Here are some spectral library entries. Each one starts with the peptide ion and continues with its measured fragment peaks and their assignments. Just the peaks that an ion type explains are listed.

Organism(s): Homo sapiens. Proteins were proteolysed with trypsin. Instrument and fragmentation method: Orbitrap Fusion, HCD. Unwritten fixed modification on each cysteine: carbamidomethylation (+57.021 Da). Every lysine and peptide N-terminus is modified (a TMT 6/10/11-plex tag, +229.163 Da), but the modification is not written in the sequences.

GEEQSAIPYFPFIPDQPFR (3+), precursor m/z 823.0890
120.081 | 10 <F immonium>
136.076 | 2 <Y immonium>
175.119 | 3 <y1+>
217.133 | 11 <FP-CO internal>
230.170 | 4 <whole tag>
233.128 | 29 <PY-CO internal>
245.128 | 22 <FP internal>
261.123 | 34 <PY internal>
341.145 | 2 <PDQ internal>
358.212 | 4 <PFI internal>
371.682 | 17 <y6-NH3++>
380.196 | 6 <y6++>
392.197 | 3 <FPF internal>
402.213 | 3 <y3-NH3+>
408.191 | 10 <PYF internal>
416.235 | 3 <b2+>
419.240 | 5 <y3+>
521.274 | 2 <IPYF internal>
529.288 | 4 <y4-H2O+>
530.269 | 4 <y4-NH3+>
545.277 | 8 <b3+>
547.299 | 30 <y4+>
558.795 | 4 <y9++>
652.314 | 3 <PYFPF internal>
662.324 | 3 <y5+>
673.335 | 9 <b4+>
742.356 | 22 <b5-H2O+>
759.379 | 54 <y6+>
765.398 | 2 <PYFPFI internal>
803.411 | 15 <a6+>
813.395 | 9 <b6-H2O+>
831.405 | 100 <b6+>
872.460 | 10 <y7+>
916.495 | 13 <a7+>
944.489 | 83 <b7+>
1019.531 | 10 <y8+>
1116.584 | 81 <y9+>
1176.603 | 3 <a9+>
1204.606 | 10 <b9+>
1263.653 | 12 <y10+>
1351.672 | 5 <b10+>
1426.715 | 5 <y11+>
1523.768 | 32 <y12+>
Estimated confidence: very strong, 99%

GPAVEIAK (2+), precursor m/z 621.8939
230.170 | 100 <whole tag>
259.197 | 9 <a1+>
287.192 | 45 <b1+>
376.275 | 48 <y1+>
427.287 | 11 <a3+>
447.313 | 39 <y2+>
455.281 | 20 <b3+>
526.355 | 10 <a4+>
554.350 | 28 <b4+>
560.397 | 29 <y3+>
612.891 | 8 <precursor-H2O++>
655.399 | 7 <a5+>
671.429 | 19 <y4-H2O+>
683.393 | 46 <b5+>
689.439 | 42 <y4+>
768.485 | 5 <a6+>
788.508 | 17 <y5+>
796.478 | 27 <b6+>
859.549 | 10 <y6+>
867.514 | 25 <b7+>
956.599 | 42 <y7+>
Estimated confidence: very strong, 99%

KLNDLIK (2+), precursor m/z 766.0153
230.170 | 100 <whole tag>
376.275 | 73 <y1+>
465.294 | 7 <b4++>
489.360 | 16 <y2+>
587.428 | 29 <b1+>
602.444 | 51 <y3+>
700.513 | 11 <b2+>
757.008 | 19 <precursor-H2O++>
831.520 | 13 <y5+>
929.583 | 78 <b4+>
944.601 | 21 <y6+>
1042.668 | 21 <b5+>
1155.750 | 31 <b6+>
Estimated confidence: strong, 85%
Next best: KLNDLLK (very weak, 10%)